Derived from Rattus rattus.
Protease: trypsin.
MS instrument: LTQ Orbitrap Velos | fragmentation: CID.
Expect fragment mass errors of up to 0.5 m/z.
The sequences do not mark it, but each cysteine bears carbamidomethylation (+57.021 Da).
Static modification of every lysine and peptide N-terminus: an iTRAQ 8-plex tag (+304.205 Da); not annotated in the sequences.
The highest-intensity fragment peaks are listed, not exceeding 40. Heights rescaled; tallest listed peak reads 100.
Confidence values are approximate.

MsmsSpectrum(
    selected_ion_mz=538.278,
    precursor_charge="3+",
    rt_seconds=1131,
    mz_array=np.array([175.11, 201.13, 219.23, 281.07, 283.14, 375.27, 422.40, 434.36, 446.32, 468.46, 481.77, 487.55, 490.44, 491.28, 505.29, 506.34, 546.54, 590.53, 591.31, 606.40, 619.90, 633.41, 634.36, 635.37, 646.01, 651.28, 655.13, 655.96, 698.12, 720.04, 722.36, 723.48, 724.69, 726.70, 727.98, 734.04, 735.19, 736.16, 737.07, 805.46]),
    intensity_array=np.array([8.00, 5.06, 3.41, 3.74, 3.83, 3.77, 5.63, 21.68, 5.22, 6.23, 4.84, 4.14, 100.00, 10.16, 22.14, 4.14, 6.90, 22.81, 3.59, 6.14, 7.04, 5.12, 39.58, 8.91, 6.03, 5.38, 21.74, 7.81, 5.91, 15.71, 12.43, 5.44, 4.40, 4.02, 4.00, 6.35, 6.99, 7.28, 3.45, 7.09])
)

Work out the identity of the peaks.
175.11: y1 +R, 375.27: y3 +AE, 651.28: y5 +EF, 722.36: y6 +A, 490.44: y8^2 +TR, 590.53: y10^2 +AE, 434.36: b1 +E, 505.29: b2 +A, 634.36: b3 +E, 446.32: b5^2 +TR, 619.90: b8^2 +AEF, 655.13: b9^2 +A, 720.04: b10^2 +E, 606.40: a3, 506.34: b2 13C, 635.37: b3 13C, 723.48: y6 13C

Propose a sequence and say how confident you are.
1. EAETRAEFAER (confidence 0.99)